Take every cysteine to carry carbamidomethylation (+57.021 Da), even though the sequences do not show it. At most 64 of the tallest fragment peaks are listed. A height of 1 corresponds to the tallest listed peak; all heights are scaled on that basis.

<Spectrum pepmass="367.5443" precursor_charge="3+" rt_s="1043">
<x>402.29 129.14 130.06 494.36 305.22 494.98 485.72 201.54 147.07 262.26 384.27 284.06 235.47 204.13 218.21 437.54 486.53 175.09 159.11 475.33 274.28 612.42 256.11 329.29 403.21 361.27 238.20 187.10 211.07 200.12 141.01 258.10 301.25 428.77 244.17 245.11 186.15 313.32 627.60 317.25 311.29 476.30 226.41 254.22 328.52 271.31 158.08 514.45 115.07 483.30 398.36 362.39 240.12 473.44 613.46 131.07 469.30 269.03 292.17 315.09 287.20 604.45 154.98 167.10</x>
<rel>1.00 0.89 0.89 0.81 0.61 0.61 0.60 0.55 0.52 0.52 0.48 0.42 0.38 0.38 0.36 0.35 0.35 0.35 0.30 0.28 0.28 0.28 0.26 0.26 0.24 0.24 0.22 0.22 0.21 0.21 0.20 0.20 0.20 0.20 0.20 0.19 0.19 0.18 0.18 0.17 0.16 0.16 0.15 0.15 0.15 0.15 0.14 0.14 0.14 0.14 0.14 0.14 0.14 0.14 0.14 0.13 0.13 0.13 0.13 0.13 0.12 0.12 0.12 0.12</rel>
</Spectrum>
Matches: {"LNRLENVSR": "almost certain, 99%"}
Molecular formula: C45H81N17O15 | Calculated monoisotopic mass: 1099.6098 Da | Error: +1.1 ppm | Intensity explained: 20% | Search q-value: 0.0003
Marked peaks: {"175.09": "y1", "200.12": "a2", "238.20": "y4 2+", "262.26": "y2", "361.27": "y3", "384.27": "b3", "437.54": "y7 2+", "475.33": "y4", "494.36": "y8 2+", "604.45": "y5"}

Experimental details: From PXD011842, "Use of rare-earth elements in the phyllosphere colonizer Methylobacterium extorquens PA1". Sampled organism(s): Methylorubrum extorquens PA1. Recorded for this sample: strain: PA1; material: bacterial cells. The proteins were cleaved with trypsin. Which instrument and fragmentation? Orbitrap Fusion and HCD. Fragment masses are of low resolution, good to about 0.5 m/z.